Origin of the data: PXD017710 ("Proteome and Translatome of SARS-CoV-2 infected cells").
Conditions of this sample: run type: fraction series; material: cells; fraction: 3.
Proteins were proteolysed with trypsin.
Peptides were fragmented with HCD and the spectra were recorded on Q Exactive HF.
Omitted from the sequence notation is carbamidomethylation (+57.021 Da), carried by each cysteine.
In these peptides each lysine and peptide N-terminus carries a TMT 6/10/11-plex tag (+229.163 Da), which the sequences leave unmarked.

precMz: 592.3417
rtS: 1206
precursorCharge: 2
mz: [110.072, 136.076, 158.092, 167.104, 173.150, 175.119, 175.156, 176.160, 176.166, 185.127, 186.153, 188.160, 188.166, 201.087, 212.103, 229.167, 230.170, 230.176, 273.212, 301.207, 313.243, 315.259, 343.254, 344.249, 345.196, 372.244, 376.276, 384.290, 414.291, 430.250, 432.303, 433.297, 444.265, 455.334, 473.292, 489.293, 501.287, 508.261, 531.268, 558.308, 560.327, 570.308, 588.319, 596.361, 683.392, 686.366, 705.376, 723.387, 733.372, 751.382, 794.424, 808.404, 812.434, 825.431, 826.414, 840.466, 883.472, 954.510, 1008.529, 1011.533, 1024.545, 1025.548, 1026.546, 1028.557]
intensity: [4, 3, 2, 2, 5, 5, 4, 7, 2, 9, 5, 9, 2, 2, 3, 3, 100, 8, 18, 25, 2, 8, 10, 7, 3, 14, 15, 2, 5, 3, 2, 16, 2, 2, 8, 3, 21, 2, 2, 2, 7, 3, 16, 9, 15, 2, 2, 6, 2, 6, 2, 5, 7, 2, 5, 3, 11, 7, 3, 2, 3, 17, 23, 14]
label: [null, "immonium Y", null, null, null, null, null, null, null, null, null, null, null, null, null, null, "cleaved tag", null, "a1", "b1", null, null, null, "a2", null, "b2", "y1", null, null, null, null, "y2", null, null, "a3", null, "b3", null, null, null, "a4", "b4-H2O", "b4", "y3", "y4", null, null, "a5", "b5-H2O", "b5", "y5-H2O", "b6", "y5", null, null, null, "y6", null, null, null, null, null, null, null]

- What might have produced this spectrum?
  1. AAESYGK, secure, 99%

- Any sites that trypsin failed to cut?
  None were missed.

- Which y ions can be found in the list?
  y1, y2, y3, y4, y5 and y6.